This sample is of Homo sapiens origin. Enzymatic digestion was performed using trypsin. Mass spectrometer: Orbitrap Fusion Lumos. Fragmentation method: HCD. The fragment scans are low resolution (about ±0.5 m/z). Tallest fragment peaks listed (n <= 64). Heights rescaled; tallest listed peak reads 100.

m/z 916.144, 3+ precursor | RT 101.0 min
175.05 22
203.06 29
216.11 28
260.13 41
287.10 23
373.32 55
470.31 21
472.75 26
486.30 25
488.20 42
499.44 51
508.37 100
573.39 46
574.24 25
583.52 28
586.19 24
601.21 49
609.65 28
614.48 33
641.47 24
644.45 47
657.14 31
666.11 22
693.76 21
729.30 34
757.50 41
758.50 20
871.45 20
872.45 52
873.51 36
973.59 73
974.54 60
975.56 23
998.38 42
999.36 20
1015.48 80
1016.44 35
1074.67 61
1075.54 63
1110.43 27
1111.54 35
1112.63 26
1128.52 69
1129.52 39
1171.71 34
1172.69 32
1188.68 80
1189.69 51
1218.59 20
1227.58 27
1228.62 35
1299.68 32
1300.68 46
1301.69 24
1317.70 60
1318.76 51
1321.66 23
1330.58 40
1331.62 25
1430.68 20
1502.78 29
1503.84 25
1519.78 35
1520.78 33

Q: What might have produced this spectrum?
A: DDKELQTNALVCVENTTDLASILIK
ID confidence: firm, 99%
Next best: n/a

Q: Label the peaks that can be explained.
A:
m/z 260.13: y2
m/z 373.32: y3
m/z 486.30: y4
m/z 573.39: y5
m/z 287.10: y5 2+
m/z 644.45: y6
m/z 757.50: y7
m/z 872.45: y8
m/z 973.59: y9
m/z 1074.67: y10
m/z 1188.68: y11
m/z 1317.70: y12
m/z 1519.78: y14
m/z 488.20: b4
m/z 601.21: b5
m/z 729.30: b6
m/z 472.75: b8 2+
m/z 1015.48: b9
m/z 508.37: b9 2+
m/z 1128.52: b10
m/z 1227.58: b11
m/z 614.48: b11 2+
m/z 1330.58: b12
m/z 666.11: b12 2+
m/z 1300.68: b24 2+
m/z 1502.78: y14-NH3
m/z 1111.54: b10-NH3
m/z 203.06: a2
m/z 758.50: y7 13C
m/z 873.51: y8 13C
m/z 1016.44: b9 13C
m/z 1112.63: b10-NH3 13C
m/z 1129.52: b10 13C
m/z 1189.69: y11 13C
m/z 1318.76: y12 13C
m/z 1331.62: b12 13C
m/z 1503.84: y14-NH3 13C
m/z 1520.78: y14 13C